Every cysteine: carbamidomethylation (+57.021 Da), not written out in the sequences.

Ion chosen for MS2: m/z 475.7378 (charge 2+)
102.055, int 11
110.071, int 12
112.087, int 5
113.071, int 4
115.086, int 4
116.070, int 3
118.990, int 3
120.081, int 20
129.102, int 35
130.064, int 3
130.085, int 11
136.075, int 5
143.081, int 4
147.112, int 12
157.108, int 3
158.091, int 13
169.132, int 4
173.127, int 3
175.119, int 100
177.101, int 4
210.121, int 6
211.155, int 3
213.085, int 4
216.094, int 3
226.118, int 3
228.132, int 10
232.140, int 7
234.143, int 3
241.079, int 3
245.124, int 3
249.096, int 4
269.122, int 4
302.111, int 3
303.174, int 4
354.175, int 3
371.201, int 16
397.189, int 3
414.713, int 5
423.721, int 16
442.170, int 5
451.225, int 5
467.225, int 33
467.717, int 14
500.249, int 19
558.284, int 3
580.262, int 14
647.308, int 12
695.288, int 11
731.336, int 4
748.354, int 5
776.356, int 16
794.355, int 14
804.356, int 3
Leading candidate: RVDEFER
Confidence: secure
Monoisotopic mass: 949.4617 Da; Mass error: -0.7 ppm; Neutral mass: 949.461 Da; Residues whose order the peaks leave open: none
Assigned peaks:
102.055, int 11 imm(E)
110.071, int 12 n/a
112.087, int 5 imm(R-NH3)
113.071, int 4 n/a
115.086, int 4 n/a
116.070, int 3 n/a
118.990, int 3 n/a
120.081, int 20 imm(F)
129.102, int 35 n/a
130.064, int 3 n/a
130.085, int 11 n/a
136.075, int 5 n/a
143.081, int 4 n/a
147.112, int 12 n/a
157.108, int 3 y1-H2O
158.091, int 13 y1-NH3
169.132, int 4 n/a
173.127, int 3 n/a
175.119, int 100 y1
177.101, int 4 n/a
210.121, int 6 n/a
211.155, int 3 n/a
213.085, int 4 n/a
216.094, int 3 n/a
226.118, int 3 n/a
228.132, int 10 n/a
232.140, int 7 n/a
234.143, int 3 n/a
241.079, int 3 n/a
245.124, int 3 n/a
249.096, int 4 n/a
269.122, int 4 n/a
302.111, int 3 n/a
303.174, int 4 n/a
354.175, int 3 b3-NH3
371.201, int 16 b3
397.189, int 3 n/a
414.713, int 5 n/a
423.721, int 16 n/a
442.170, int 5 n/a
451.225, int 5 y3
467.225, int 33 prec-NH3(2+)
467.717, int 14 n/a
500.249, int 19 b4
558.284, int 3 n/a
580.262, int 14 y4
647.308, int 12 b5
695.288, int 11 y5
731.336, int 4 n/a
748.354, int 5 a6
776.356, int 16 b6
794.355, int 14 y6
804.356, int 3 n/a

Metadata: enzyme=trypsin. Instrument = Q Exactive.